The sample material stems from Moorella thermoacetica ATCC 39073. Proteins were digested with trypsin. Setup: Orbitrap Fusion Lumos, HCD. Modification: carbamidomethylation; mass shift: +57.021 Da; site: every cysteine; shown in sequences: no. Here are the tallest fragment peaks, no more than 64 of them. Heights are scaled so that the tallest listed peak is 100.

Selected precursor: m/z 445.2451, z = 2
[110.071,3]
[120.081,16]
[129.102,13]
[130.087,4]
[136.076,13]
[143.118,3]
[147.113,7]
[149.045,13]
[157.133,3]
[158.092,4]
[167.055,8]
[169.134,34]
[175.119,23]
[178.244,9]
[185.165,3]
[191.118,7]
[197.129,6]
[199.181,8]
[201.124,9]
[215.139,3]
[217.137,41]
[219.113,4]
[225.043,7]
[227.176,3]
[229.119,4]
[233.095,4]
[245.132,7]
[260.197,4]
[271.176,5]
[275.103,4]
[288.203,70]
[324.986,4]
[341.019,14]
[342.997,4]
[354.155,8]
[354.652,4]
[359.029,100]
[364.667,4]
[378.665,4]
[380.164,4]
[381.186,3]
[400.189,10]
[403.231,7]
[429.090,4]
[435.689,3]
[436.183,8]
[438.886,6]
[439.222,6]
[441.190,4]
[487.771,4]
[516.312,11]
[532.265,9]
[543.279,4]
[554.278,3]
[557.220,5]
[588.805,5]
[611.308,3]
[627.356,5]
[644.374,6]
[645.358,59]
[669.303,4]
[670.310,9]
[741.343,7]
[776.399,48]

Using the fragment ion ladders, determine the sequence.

The precursor m/z of 445.2451 at charge 2+ translates to a neutral mass of 888.476 Da.

y ions, from the C-terminus, starting at water plus a proton (19.018):
y1 175.119: +156.101 = R
y2 288.203: +113.084 = L/I
y3 403.231: +115.028 = D
y4 516.312: +113.081 = L/I
y5 645.358: +129.046 = E
y6 776.399: +131.041 = M
Interval from the last y ion to the full peptide (MH+): 113.08 = L/I

The match is the peptide IMELDIR. Its calculated mass is 888.474 Da. Note that the steps do not separate L from I.

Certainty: confident
What each peak is: 158.092 y1-NH3, 175.119 y1, 217.137 a2, 245.132 b2, 271.176 y2-NH3, 288.203 y2, 403.231 y3, 516.312 y4, 645.358 y5, 776.399 y6